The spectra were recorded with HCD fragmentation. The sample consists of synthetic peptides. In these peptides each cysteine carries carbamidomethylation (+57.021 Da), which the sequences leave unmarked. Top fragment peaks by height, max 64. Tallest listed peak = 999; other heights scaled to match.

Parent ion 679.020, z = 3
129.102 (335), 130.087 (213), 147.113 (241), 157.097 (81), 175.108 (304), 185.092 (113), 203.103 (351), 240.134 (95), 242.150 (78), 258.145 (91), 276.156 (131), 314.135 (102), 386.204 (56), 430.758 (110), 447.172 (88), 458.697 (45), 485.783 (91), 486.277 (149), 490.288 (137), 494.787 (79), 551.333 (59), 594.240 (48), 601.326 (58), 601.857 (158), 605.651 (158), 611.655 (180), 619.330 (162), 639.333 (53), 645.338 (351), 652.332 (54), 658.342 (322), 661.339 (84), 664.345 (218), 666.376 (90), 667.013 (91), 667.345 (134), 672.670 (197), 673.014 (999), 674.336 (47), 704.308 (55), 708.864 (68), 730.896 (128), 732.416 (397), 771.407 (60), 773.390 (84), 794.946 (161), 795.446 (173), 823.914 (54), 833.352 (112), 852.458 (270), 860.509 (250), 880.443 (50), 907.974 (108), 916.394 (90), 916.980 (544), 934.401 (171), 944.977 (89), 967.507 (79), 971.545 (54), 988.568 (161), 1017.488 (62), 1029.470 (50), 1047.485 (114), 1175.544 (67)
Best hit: TTEDKEETIQKLETLEK (confidence 99%)
Explained intensity: 82%
Cleavages seen: 16 of 16
Annotation: 129.102 y(1)-H2O | 130.087 y(1)-NH3 | 147.113 y(1) | 175.108 a(2) | 185.092 b(2)-H2O | 203.103 b(2) | 242.150 int(IQ) | 258.145 y(2)-H2O | 276.156 y(2) | 314.135 b(3)-H2O | 430.758 y(7)++ | 447.172 b(4) | 458.697 b(8)-H2O++ | 485.783 y(8)-H2O++ | 486.277 y(8)-NH3++ | 490.288 y(4) | 494.787 y(8)++ | 551.333 y(9)++ | 601.326 y(5)-H2O | 601.857 y(10)++ | 611.655 y(15)+++ | 619.330 y(5) | 645.338 y(16)+++ | 666.376 y(11)++ | 673.014 precursor-H2O+++ | 704.308 b(6) | 708.864 b(12)++ | 730.896 y(12)++ | 732.416 y(6) | 773.390 b(13)++ | 794.946 y(13)++ | 795.446 y(13)++ 13C | 823.914 b(14)++ | 833.352 b(7) | 852.458 y(14)++ | 860.509 y(7) | 907.974 y(15)-H2O++ | 916.394 b(8)-H2O | 916.980 y(15)++ | 934.401 b(8) | 944.977 b(16)++ | 967.507 y(16)++ | 971.545 y(8)-NH3 | 988.568 y(8) | 1029.470 b(9)-H2O | 1047.485 b(9) | 1175.544 b(10)